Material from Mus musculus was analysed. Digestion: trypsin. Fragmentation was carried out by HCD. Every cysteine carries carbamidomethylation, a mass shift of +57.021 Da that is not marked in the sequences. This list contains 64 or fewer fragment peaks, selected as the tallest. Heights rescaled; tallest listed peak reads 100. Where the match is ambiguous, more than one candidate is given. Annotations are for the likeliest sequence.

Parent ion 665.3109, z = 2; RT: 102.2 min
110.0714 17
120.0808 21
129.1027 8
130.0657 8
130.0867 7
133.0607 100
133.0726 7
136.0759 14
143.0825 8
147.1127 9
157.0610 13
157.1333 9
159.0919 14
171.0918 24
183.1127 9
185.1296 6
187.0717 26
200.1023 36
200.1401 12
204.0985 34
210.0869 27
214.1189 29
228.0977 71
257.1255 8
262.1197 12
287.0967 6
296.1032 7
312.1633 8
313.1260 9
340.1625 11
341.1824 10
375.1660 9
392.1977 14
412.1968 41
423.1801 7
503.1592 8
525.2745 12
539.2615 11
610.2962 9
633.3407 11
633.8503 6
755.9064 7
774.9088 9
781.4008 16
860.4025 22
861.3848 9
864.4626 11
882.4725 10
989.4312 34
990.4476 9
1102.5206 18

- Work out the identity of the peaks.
  y1 147.1127; y3 392.1977; y4 539.2615; y5 610.2962; y7 860.4025; y8 989.4312; y9 1102.5206; b1 157.0610; b2 228.0977; b3 341.1824; y1-H2O 129.1027; y1-NH3 130.0867; y3-NH3 375.1660; b2-H2O 210.0869; a2 200.1023; imm. F 120.0808; imm. Y 136.0759

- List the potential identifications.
  (+42.01)-NALESYAFNMK [0.85]

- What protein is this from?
  Heat shock 70 kDa protein 1-like (Hspa1l, P16627), residues 542 to 552 (not unique: other genes encoding it, 9).